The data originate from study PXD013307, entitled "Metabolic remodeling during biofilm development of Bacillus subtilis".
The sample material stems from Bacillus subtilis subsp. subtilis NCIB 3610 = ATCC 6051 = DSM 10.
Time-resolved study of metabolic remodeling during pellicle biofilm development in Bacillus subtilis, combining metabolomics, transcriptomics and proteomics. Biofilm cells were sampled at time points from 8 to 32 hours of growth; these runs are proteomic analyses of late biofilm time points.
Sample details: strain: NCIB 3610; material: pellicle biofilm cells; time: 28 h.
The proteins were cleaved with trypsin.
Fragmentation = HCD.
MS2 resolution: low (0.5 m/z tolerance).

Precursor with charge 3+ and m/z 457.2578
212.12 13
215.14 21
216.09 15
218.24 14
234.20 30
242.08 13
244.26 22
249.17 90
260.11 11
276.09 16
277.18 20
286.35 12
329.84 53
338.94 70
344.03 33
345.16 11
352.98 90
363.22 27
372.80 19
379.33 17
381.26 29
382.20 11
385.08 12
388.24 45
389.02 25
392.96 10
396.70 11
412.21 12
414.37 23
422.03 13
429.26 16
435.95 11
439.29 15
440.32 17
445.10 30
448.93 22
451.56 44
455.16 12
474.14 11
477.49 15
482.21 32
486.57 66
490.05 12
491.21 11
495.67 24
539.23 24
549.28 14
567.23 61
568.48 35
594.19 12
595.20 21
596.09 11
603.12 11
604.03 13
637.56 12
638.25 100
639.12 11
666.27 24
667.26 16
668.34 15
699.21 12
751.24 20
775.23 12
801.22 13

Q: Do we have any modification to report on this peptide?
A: No modifications to list.

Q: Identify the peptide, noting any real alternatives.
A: EIRPAHALTFSK
Certainty: 99%
Other candidates: nothing close

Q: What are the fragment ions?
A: 215.14 [a2]; 234.20 [y2]; 352.98 [b6++]; 381.26 [y3 or b3-H2O]; 388.24 [b7++]; 445.10 [b8++]; 451.56 [precursor-H2O+++]; 482.21 [y4]; 486.57 [y9++]; 549.28 [b5-H2O]; 567.23 [b5]; 595.20 [y5]; 596.09 [y5 iso1]; 666.27 [y6]; 775.23 [b7]

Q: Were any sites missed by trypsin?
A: Missed cleavages: none.

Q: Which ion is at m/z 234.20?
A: What appears at m/z 234.20 is y2, namely the last 2 residues (SK), charge 1+.